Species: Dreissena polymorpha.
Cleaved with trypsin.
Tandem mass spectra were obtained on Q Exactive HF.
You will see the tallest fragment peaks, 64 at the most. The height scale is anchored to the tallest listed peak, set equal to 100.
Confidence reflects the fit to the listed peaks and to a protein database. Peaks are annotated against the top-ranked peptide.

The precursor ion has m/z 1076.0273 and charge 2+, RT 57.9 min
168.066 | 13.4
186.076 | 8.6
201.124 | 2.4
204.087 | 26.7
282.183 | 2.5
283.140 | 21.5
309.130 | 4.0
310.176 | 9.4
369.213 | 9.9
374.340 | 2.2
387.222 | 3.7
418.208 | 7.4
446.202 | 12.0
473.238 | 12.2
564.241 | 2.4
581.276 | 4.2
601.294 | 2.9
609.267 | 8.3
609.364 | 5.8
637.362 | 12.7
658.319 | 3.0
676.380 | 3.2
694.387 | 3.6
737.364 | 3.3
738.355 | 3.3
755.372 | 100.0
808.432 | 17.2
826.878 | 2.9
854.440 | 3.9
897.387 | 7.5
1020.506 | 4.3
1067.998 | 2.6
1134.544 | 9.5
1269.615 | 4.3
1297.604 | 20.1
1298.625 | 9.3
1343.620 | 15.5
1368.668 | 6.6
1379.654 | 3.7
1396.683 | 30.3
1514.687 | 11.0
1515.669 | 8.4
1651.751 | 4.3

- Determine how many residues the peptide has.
  The peptide is 19 residues long.

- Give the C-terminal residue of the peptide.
  K, that is, lysine.

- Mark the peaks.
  {"310.176": "y2", "473.238": "y3", "601.294": "y4", "658.319": "y5", "755.372": "y6", "854.440": "y7", "1343.620": "y11", "1514.687": "y13", "1651.751": "y14", "201.124": "b2", "387.222": "b4", "637.362": "b6", "694.387": "b7", "808.432": "b8", "1020.506": "b10", "1134.544": "b11", "1297.604": "b12", "1396.683": "b13", "282.183": "b3-H2O", "369.213": "b4-H2O", "676.380": "b7-H2O", "1379.654": "b13-NH3", "1269.615": "a12", "283.140": "int PGQ", "309.130": "int HGN", "446.202": "int PGQY", "609.267": "int PGQYY"}

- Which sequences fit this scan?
  - LSVSIHGNPDNYVPGQYYK	99%

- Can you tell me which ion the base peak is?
  The peak at m/z 755.372 comes from y6, that is, the last 6 residues (PGQYYK), charge 1+.